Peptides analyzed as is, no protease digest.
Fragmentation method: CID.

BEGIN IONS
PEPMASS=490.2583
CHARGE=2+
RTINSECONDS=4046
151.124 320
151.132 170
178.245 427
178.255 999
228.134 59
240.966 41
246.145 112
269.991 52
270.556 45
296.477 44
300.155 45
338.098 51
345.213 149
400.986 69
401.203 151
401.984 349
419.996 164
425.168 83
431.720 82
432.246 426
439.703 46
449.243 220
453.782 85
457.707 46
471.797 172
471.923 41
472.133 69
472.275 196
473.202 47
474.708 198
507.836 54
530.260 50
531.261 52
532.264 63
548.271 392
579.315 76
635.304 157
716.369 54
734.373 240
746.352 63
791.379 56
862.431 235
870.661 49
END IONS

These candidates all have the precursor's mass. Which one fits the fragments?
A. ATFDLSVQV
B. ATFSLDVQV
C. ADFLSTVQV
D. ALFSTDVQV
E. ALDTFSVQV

Answer: E (ALDTFSVQV). b and y ions matched in the spectrum: 7 for A, 5 for B, 5 for C, 5 for D and 10 for E.

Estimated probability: 0.99
Identified fragments:
m/z 228.134: y2-18
m/z 246.145: y2
m/z 300.155: b3
m/z 345.213: y3
m/z 401.203: b4
m/z 432.246: y4
m/z 530.260: b5-18
m/z 548.271: b5
m/z 579.315: y5
m/z 635.304: b6
m/z 716.369: b7-18
m/z 734.373: b7
m/z 862.431: b8